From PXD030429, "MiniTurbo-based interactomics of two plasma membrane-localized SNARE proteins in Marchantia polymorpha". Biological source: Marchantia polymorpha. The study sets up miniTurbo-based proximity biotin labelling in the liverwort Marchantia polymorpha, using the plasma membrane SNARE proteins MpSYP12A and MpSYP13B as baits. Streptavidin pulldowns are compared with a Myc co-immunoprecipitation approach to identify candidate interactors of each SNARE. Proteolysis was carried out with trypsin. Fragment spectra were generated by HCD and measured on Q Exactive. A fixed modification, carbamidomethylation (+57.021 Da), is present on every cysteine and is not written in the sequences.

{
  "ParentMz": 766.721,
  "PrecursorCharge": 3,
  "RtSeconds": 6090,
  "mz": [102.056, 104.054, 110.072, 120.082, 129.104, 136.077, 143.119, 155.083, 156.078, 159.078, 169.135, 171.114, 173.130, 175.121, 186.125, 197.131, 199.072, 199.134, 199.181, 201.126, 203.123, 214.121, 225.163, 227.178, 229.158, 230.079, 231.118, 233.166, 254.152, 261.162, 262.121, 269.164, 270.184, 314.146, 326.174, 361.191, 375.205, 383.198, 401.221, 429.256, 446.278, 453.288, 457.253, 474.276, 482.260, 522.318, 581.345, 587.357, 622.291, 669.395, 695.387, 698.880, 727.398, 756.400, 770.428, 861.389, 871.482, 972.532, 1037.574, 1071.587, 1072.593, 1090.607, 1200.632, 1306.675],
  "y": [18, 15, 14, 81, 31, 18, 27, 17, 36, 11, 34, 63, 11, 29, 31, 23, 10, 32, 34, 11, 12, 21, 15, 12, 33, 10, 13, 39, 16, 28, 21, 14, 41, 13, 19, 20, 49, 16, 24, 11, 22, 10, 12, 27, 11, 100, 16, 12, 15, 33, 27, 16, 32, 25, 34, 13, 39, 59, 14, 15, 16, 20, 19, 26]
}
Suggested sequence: VAVMVDDMIDTAGTIANGAALLH
Match probability: 90%
Mods: none
Chemical formula: C98H164N26O33S2
Explained intensity: 27%
Bonds covered: 10 of 22
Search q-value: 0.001
Measured neutral mass: 2297.141 Da
Residues the ladder does not order: V1-A2, V5-M8, I9-A12, G13-A16, G18-A19, A20-L21
Ion assignments: b2 = 171.11 | y8-NH3 2+ = 375.21 | b3 = 270.18 | y1 = 156.08 | y7 = 695.39 | a2 = 143.12 | y14-H2O = 1306.68 | b4 = 401.22 | y12-H2O = 1090.61 | y6 = 581.35 | immonium M = 104.05 | immonium H = 110.07 | y11 = 1037.57 | y2 = 269.16 | b8 = 861.39 | ANGA internal = 314.15 | y4 = 453.29